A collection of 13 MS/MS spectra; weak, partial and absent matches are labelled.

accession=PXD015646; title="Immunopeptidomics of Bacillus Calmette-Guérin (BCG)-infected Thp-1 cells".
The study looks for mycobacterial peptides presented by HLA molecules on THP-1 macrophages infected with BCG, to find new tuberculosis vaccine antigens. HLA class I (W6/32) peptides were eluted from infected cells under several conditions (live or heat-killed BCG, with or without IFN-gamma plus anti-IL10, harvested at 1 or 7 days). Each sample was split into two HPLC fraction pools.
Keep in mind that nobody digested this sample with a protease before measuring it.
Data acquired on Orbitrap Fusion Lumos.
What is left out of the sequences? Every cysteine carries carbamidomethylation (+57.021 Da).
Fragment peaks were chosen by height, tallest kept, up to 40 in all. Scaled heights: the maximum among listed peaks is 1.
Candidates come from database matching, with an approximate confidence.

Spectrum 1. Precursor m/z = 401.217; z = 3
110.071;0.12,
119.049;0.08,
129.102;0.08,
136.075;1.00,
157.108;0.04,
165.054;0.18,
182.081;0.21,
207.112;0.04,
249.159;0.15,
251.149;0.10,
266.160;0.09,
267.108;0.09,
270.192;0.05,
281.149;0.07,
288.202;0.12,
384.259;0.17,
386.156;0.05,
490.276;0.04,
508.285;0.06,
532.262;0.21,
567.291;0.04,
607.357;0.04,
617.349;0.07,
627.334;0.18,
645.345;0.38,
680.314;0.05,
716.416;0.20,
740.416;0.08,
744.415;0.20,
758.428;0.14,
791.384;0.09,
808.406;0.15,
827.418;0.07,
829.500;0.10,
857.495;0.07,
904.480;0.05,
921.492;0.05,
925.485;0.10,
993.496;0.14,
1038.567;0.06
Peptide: YLHEHKIVY (99%)
Cleavages seen: 6 of 8
Residues whose order the peaks leave open: H3-H5
Annotation: 182.081 is y1 | 281.149 is y2 | 925.485 is y7 | 1038.567 is y8 | 680.314 is b5 | 808.406 is b6 | 921.492 is b7 | 791.384 is b6-NH3 | 249.159 is a2 | 251.149 is internal LH | 266.160 is internal HK | 267.108 is internal HE | 508.285 is internal EHKI | 532.262 is internal HEHK | 110.071 is imm H | 136.075 is imm Y

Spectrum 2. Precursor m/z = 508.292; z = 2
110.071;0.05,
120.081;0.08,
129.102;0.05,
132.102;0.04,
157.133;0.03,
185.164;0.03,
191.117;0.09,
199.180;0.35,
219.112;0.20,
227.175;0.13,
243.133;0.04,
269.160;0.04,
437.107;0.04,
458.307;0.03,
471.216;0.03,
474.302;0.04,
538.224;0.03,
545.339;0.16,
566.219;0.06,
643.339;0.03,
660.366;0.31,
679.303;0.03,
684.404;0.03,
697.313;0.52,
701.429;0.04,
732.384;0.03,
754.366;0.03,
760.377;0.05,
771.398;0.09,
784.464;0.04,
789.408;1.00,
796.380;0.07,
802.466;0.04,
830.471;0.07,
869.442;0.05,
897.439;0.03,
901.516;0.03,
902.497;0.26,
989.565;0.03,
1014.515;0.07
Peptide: LLEDSARVL (99%)
Cleavages seen: 6 of 8
Residues whose order the peaks leave open: A6-V8
Annotation: 132.102 is y1 | 458.307 is y4 | 545.339 is y5 | 660.366 is y6 | 789.408 is y7 | 902.497 is y8 | 227.175 is b2 | 643.339 is y6-NH3 | 771.398 is y7-H2O | 199.180 is a2 | 243.133 is internal LE

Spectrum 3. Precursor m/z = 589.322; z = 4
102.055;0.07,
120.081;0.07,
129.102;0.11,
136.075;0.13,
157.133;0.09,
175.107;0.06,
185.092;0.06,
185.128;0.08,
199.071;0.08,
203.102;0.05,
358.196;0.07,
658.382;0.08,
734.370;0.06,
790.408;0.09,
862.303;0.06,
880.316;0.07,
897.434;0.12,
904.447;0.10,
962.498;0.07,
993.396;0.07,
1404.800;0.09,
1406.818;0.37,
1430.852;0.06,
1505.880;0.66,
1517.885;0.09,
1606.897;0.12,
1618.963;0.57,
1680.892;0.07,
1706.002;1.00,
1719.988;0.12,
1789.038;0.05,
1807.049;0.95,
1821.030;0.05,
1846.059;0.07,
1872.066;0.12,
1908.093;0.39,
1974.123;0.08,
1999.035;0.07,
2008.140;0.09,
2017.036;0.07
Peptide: ESETTTSLVLERSLNRVHLLG (90%)
Cleavages seen: 6 of 20
Residues whose order the peaks leave open: E1-T4, L10-G21
Annotation: 1406.818 is y12 | 1505.880 is y13 | 1618.963 is y14 | 1706.002 is y15 | 1807.049 is y16 | 1908.093 is y17 | 1789.038 is y16-H2O | 199.071 is b2-H2O | 102.055 is a1 | 175.107 is internal TT-CO | 185.092 is internal TT-H2O | 203.102 is internal TT

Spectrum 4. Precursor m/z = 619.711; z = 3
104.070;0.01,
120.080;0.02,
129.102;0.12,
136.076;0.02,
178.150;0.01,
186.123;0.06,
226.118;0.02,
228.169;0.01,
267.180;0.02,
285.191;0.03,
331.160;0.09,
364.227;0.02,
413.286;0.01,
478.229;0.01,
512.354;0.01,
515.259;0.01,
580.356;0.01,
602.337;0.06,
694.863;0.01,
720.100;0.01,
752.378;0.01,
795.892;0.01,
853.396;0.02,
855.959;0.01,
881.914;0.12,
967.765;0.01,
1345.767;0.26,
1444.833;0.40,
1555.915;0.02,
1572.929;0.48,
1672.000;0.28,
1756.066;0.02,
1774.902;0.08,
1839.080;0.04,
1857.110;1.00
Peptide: GKVKVGVNGFGRIGRLVT (60%)
Annotation: 1345.767 is y13 | 1444.833 is y14 | 1572.929 is y15 | 1672.000 is y16 | 186.123 is b2 | 285.191 is b3 | 413.286 is b4 | 512.354 is b5 | 1555.915 is y15-NH3 | 267.180 is b3-H2O | 1857.110 is precursor | 228.169 is internal KV | 120.080 is imm F

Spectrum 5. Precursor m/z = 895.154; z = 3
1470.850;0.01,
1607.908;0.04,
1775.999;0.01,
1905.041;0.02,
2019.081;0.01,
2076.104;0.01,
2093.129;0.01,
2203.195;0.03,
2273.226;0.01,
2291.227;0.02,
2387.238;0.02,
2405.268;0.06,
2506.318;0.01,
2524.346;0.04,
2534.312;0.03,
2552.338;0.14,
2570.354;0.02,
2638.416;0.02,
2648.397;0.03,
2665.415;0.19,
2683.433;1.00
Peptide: IQRTPKIQVYSRHPAENGKSNFL (90%)
Cleavages seen: 10 of 22
Residues whose order the peaks leave open: Q2-R12, P14-A15, K19-S20
Annotation: 2570.354 is y22 | 1470.850 is b12 | 1607.908 is b13 | 1775.999 is b15 | 1905.041 is b16 | 2019.081 is b17 | 2076.104 is b18 | 2291.227 is b20 | 2405.268 is b21 | 2552.338 is b22 | 2273.226 is b20-H2O | 2534.312 is b22-H2O | 2524.346 is a22 | 2683.433 is precursor

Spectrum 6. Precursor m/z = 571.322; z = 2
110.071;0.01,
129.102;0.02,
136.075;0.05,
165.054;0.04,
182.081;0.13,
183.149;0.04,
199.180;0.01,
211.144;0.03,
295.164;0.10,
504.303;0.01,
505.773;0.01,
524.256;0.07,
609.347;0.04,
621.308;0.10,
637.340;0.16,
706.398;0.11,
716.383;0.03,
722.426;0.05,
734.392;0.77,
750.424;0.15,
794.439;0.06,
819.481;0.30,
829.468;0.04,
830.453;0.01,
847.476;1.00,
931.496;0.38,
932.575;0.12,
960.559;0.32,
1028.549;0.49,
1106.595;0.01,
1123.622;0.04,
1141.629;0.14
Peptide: PLHSWLILY (99%)
Cleavages seen: 6 of 8
Residues whose order the peaks leave open: P1-L2, S4-W5
Annotation: 182.081 is y1 | 295.164 is y2 | 794.439 is y6 | 931.496 is y7 | 211.144 is b2 | 621.308 is b5 | 734.392 is b6 | 847.476 is b7 | 960.559 is b8 | 716.383 is b6-H2O | 829.468 is b7-H2O | 183.149 is a2 | 706.398 is a6 | 819.481 is a7 | 1141.629 is precursor | 524.256 is internal LHSW | 110.071 is imm H | 136.075 is imm Y

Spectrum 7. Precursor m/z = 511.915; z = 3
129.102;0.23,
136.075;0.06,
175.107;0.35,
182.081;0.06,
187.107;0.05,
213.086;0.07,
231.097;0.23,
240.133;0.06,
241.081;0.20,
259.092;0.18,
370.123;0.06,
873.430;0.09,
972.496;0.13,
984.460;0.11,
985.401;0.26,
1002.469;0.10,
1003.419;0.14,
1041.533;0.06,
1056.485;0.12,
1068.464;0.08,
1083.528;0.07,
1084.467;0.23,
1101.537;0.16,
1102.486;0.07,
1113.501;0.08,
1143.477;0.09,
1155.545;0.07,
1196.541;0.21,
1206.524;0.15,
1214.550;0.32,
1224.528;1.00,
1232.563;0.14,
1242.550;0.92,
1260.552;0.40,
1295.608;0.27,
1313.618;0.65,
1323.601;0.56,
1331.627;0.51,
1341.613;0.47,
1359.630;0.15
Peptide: EEEDKKEDVGTVVG (90%)
Cleavages seen: 5 of 13
Residues whose order the peaks leave open: E3-D8, G10-T11, V13-G14
Annotation: 175.107 is y2 | 259.092 is b2 | 1003.419 is b8 | 1102.486 is b9 | 1260.552 is b11 | 1359.630 is b12 | 241.081 is b2-H2O | 370.123 is b3-H2O | 985.401 is b8-H2O | 1084.467 is b9-H2O | 1242.550 is b11-H2O | 1341.613 is b12-H2O | 231.097 is a2 | 1232.563 is a11 | 1331.627 is a12

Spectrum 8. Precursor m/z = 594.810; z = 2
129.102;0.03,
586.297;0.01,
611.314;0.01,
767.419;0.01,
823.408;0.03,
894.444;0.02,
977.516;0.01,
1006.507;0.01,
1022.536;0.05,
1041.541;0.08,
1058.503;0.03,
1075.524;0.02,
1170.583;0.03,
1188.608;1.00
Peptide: IPREDRQQF (90%)
Cleavages seen: 3 of 8
Residues whose order the peaks leave open: P2-D5, Q7-F9
Annotation: 1075.524 is y8 | 611.314 is b5 | 767.419 is b6 | 1058.503 is y8-NH3 | 1006.507 is b8-NH3 | 586.297 is precursor-NH3²⁺ | 1188.608 is precursor

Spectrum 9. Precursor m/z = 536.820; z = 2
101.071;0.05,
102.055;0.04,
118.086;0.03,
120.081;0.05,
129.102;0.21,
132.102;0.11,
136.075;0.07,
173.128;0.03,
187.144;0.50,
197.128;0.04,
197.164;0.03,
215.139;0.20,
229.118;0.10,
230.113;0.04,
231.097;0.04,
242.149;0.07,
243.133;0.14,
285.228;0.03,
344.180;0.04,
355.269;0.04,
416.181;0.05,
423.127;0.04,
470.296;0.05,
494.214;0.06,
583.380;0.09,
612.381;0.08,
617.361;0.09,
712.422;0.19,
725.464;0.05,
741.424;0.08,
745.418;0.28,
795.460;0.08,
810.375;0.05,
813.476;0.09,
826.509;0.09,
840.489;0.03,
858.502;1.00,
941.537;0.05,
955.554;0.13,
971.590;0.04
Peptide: TLLQRLTEV (99%)
Cleavages seen: 8 of 8
Residues whose order the peaks leave open: none
Annotation: 118.086 is y1 | 617.361 is y5 | 745.418 is y6 | 858.502 is y7 | 971.590 is y8 | 215.139 is b2 | 612.381 is b5 | 725.464 is b6 | 826.509 is b7 | 955.554 is b8 | 229.118 is y2-H2O | 840.489 is y7-H2O | 197.128 is b2-H2O | 187.144 is a2 | 231.097 is internal TE | 242.149 is internal LQ | 344.180 is internal LTE | 101.071 is imm Q | 102.055 is imm E

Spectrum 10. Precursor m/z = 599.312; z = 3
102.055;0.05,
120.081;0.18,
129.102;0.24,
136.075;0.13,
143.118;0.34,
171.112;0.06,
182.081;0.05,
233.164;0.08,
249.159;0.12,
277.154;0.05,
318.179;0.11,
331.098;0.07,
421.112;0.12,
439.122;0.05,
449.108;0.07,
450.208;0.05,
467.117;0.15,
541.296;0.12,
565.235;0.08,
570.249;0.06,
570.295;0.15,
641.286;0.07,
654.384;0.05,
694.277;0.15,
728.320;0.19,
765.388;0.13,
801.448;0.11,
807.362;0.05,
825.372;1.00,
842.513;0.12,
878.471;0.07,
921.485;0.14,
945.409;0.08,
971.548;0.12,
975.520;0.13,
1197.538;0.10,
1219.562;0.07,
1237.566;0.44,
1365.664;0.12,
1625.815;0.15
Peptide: GIFIKPSVEPSAGHDEL (99%)
Cleavages seen: 9 of 16
Residues whose order the peaks leave open: G1-I2, P6-V8, G13-L17
Annotation: 570.249 is y5 | 641.286 is y6 | 728.320 is y7 | 825.372 is y8 | 1237.566 is y12 | 1365.664 is y13 | 1625.815 is y15 | 171.112 is b2 | 318.179 is b3 | 842.513 is b8 | 971.548 is b9 | 807.362 is y8-H2O | 1219.562 is y12-H2O | 143.118 is a2 | 450.208 is internal PSAGH | 565.235 is internal PSAGHD | 102.055 is imm E | 120.081 is imm F

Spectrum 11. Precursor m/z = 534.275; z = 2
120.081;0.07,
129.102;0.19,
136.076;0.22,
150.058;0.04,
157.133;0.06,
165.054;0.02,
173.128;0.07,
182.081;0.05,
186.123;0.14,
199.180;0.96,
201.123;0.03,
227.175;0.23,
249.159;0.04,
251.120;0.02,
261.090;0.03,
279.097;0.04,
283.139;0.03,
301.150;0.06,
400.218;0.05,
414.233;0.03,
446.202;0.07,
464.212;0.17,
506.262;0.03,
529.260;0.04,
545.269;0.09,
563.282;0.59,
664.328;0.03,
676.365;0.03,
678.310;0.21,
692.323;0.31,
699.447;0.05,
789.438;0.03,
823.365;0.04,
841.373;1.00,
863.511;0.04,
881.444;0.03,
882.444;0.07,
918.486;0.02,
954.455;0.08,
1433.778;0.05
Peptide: LIYDGKVEM (99%)
Cleavages seen: 7 of 8
Residues whose order the peaks leave open: K6-V7
Annotation: 150.058 is y1 | 279.097 is y2 | 506.262 is y4 | 563.282 is y5 | 678.310 is y6 | 841.373 is y7 | 954.455 is y8 | 227.175 is b2 | 789.438 is b7 | 918.486 is b8 | 261.090 is y2-H2O | 545.269 is y5-H2O | 823.365 is y7-H2O | 199.180 is a2 | 186.123 is internal GK | 301.150 is internal DGK | 400.218 is internal DGKV | 414.233 is internal GKVE | 464.212 is internal YDGK | 136.076 is imm Y

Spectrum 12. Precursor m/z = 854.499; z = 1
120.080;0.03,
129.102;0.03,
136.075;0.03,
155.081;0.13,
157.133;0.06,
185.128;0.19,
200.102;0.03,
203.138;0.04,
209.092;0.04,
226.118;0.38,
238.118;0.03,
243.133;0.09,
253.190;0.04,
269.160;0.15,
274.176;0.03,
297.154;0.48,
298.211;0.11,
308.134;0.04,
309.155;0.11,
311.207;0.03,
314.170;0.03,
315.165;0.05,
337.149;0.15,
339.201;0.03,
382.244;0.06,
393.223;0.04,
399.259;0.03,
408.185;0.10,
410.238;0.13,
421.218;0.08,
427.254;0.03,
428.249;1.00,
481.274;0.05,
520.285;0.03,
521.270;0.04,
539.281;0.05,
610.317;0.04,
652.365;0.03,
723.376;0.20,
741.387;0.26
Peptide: LLAEPQIA (75%); alternatively IAIEPGAAL (5%)
Different peptides fit this precursor.
Annotation under the best match: 203.138 is y2 | 428.249 is y4 | 298.211 is b3 | 427.254 is b4 | 652.365 is b6 | 185.128 is y2-H2O | 410.238 is y4-H2O | 539.281 is y5-H2O | 610.317 is y6-H2O | 399.259 is a4 | 314.170 is internal LAE | 339.201 is internal PQI

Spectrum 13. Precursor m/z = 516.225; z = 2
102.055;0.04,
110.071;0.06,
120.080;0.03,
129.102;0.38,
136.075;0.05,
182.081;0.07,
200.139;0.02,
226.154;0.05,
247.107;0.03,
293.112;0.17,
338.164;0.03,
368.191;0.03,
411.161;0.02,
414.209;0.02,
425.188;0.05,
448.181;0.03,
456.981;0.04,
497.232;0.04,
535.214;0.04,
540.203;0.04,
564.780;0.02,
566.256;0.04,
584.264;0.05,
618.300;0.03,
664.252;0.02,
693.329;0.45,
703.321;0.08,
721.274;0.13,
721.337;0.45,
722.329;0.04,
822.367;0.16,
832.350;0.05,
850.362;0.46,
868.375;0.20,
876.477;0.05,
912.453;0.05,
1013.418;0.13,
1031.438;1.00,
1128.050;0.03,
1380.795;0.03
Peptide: (pyro)-QAKGESHEY (99%)
Cleavages seen: 6 of 8
Residues whose order the peaks leave open: Q1-A2, H7-E8
Annotation: 182.081 is y1 | 448.181 is y3 | 535.214 is y4 | 664.252 is y5 | 721.274 is y6 | 425.188 is y7²⁺ | 368.191 is b4 | 497.232 is b5 | 584.264 is b6 | 850.362 is b8 | 293.112 is y2-H2O | 566.256 is b6-H2O | 703.321 is b7-H2O | 832.350 is b8-H2O | 822.367 is a8 | 1031.438 is precursor | 411.161 is internal GESH | 102.055 is imm E | 110.071 is imm H | 136.075 is imm Y